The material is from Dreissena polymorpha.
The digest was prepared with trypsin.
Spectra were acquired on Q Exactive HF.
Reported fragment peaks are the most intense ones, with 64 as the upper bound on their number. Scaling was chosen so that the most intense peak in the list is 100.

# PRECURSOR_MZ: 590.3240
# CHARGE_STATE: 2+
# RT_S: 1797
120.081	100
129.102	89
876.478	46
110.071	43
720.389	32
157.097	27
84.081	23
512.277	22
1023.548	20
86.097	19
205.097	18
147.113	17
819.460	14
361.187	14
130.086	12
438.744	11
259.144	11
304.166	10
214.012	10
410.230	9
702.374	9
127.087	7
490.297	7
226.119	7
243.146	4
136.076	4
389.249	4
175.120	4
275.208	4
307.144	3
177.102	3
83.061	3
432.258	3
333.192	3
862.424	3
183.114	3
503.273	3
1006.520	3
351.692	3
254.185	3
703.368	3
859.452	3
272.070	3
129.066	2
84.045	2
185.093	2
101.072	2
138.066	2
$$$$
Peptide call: GVFGVETTNKK (99%)
Calculated monoisotopic mass: 1178.6295 Da; Error: +3.3 ppm; Matched intensity: 79%; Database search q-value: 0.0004; From protein: Chloride intracellular channel (DPMN_043868, A0A9D4D3I0); Position in protein: 263-273; Organism: Dreissena polymorpha; Neutral mass: 1178.633 Da; Order not fixed by the main ion series: G1-V2, E6-T7
Assigned peaks: 147.113 (y1+) | 275.208 (y2+) | 389.249 (y3+) | 490.297 (y4+) | 720.389 (y6+) | 819.460 (y7+) | 410.230 (y7++) | 876.478 (y8+) | 438.744 (y8++) | 1023.548 (y9+) | 512.277 (y9++) | 157.097 (b2+) | 304.166 (b3+) | 361.187 (b4+) | 130.086 (y1-NH3+) | 702.374 (y6-H2O+) | 703.368 (y6-NH3+) | 351.692 (y6-H2O++) | 859.452 (y8-NH3+) | 1006.520 (y9-NH3+) | 503.273 (y9-H2O++) | 129.102 (a2+) | 333.192 (a4+) | 177.102 (internal FG-CO) | 205.097 (internal FG) | 243.146 (internal NK) | 84.045 (imm(E-H2O)) | 84.081 (imm(K-NH3)) | 120.081 (imm(F))